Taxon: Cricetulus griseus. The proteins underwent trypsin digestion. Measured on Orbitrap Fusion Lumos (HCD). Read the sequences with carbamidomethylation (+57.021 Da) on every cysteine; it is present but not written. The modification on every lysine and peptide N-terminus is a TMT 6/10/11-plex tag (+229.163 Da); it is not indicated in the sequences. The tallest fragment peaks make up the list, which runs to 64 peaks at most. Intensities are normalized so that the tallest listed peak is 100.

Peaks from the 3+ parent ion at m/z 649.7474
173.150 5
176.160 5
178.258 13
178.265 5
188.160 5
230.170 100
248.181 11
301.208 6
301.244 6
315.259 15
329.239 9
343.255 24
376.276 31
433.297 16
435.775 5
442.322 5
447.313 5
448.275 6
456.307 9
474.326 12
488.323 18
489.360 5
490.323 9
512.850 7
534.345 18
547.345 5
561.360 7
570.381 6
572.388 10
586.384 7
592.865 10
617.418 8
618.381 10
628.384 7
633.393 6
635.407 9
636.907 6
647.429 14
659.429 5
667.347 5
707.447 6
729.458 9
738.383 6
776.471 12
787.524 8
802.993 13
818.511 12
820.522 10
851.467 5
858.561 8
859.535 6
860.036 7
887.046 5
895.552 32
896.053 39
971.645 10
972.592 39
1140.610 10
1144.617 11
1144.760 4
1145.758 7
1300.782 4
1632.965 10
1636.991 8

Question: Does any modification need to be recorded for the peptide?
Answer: The answer is no.

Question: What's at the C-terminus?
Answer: K (lysine).

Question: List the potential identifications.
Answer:
- LFGAKPVELTGK - 99%

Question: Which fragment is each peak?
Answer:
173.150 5 ?
176.160 5 ?
178.258 13 ?
178.265 5 ?
188.160 5 ?
230.170 100 cleaved tag
248.181 11 ?
301.208 6 ?
301.244 6 ?
315.259 15 a1
329.239 9 ?
343.255 24 b1
376.276 31 y1
433.297 16 y2
435.775 5 ?
442.322 5 ?
447.313 5 ?
448.275 6 ?
456.307 9 ?
474.326 12 ?
488.323 18 b5++
489.360 5 ?
490.323 9 b2
512.850 7 ?
534.345 18 y3
547.345 5 b3
561.360 7 ?
570.381 6 ?
572.388 10 ?
586.384 7 b7++
592.865 10 ?
617.418 8 ?
618.381 10 b4
628.384 7 ?
633.393 6 internal-FGAK
635.407 9 ?
636.907 6 ?
647.429 14 y4
659.429 5 ?
667.347 5 ?
707.447 6 b9++
729.458 9 y10++
738.383 6 ?
776.471 12 y5
787.524 8 ?
802.993 13 y11++
818.511 12 ?
820.522 10 ?
851.467 5 ?
858.561 8 ?
859.535 6 ?
860.036 7 ?
887.046 5 ?
895.552 32 ?
896.053 39 ?
971.645 10 ?
972.592 39 y7
1140.610 10 ?
1144.617 11 ?
1144.760 4 ?
1145.758 7 ?
1300.782 4 ?
1632.965 10 ?
1636.991 8 ?
Probable second peptide in the scan: VIAGIGLAK [z=2] - b2 442.322, y2 447.313, b4 570.381, y4 617.418, y6 787.524, y7 858.561, y8 971.645